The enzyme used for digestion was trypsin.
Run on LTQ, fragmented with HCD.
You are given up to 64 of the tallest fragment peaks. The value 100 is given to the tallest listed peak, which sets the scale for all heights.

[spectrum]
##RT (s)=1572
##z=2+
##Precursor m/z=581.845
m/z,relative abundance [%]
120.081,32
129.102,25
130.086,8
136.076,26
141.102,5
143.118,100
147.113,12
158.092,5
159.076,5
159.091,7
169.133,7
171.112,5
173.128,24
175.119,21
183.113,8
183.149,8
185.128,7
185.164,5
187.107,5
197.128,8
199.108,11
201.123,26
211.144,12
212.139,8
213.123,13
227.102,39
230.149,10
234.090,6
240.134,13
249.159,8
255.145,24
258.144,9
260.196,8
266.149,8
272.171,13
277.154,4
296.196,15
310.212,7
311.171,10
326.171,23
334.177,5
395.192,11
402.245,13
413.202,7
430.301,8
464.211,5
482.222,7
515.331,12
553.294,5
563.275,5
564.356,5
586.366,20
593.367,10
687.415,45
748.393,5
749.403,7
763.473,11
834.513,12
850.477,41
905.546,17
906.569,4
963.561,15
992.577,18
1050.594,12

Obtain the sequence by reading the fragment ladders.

The 2+ precursor ion, m/z 581.845, has neutral mass 1161.675 Da.

y fragments, read from the C-terminus, starting with one water and one proton (19.018):
y1 147.113: +128.095 = K
y2 260.196: +113.083 = L/I
y4 430.301: +170.105 = maybe A + V, or G + L/I; order not shown
y5 593.367: +163.066 = Y
y7 763.473: +170.106 = maybe A + V, or G + L/I; order not shown
y8 834.513: +71.040 = A
y9 905.546: +71.033 = A
y10 992.577: +87.031 = S
How far from the last y ion to MH+? 170.11 = L/I with the terminal +57.02

b fragments, read from the N-terminus, starting with one proton (1.007):
b1 171.112: +170.105 = L/I with the terminal +57.02
b2 258.144: +87.032 = S

These singly charged ions give only part of the sequence: [+57.0215]-LSAA<gap 170.106>Y<gap 170.105>LK. I and L are not distinguished.

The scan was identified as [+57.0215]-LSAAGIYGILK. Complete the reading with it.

170.106: GI, 170.106 by calculation
170.105: GI, 170.106 by calculation
The peptide's calculated mass is 1161.676 Da.

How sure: fairly confident, 85%
Assignments: 147.113: y1 +K | 260.196: y2 +L | 430.301: y4 +GI | 593.367: y5 +Y | 763.473: y7 +GI | 834.513: y8 +A | 905.546: y9 +A | 992.577: y10 +S | 171.112: b1 +[+57.0215]-L | 258.144: b2 +S | 129.102: y1-H2O | 130.086: y1-NH3 | 240.134: b2-H2O | 311.171: b3-H2O | 143.118: a1 | 230.149: a2 | 334.177: internal GIY | 136.076: imm Y